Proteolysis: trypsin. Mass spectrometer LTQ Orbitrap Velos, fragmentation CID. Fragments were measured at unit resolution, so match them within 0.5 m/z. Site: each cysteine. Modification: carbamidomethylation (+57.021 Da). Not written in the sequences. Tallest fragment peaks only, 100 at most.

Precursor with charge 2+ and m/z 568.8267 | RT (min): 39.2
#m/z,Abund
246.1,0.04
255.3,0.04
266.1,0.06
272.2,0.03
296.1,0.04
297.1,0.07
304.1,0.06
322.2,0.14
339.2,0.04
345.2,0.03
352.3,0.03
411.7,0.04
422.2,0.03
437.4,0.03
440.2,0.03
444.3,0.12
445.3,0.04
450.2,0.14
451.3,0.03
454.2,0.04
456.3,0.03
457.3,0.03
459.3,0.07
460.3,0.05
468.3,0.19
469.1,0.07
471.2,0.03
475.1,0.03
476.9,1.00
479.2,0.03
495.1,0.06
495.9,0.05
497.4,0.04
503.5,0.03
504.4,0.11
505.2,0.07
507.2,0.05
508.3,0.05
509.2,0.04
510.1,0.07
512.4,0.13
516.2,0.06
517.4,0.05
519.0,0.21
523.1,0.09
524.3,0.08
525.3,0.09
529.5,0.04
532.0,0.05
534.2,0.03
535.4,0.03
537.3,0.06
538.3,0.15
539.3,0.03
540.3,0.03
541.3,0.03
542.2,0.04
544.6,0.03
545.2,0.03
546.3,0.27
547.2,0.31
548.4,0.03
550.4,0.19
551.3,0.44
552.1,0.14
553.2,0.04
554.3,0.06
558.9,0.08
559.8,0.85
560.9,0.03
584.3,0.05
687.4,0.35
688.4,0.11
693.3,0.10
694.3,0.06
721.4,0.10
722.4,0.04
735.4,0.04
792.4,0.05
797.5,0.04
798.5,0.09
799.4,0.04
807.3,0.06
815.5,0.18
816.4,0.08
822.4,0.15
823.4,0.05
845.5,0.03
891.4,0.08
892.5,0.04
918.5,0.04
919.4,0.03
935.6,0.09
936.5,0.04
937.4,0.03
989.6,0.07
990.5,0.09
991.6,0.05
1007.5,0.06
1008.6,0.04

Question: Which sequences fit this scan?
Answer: LAHQGADVVVK 0.99

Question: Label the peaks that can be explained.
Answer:
ion	m/z
y2	246.1
y3	345.2
y4	444.3
y7	687.4
y8	815.5
y9^2	476.9
y10^2	512.4
b3	322.2
b4	450.2
b5	507.2
b7	693.3
b8	792.4
b9	891.4
b10	990.5
y8-17	798.5
y9-17	935.6
b3-18	304.1
a4	422.2
precursor-18^2	559.8
y4 13C	445.3
b4 13C	451.3
y7 13C	688.4
y8-17 13C	799.4
y8 13C	816.4
b9 13C	892.5
y9-17 13C	936.5
b10 13C	991.6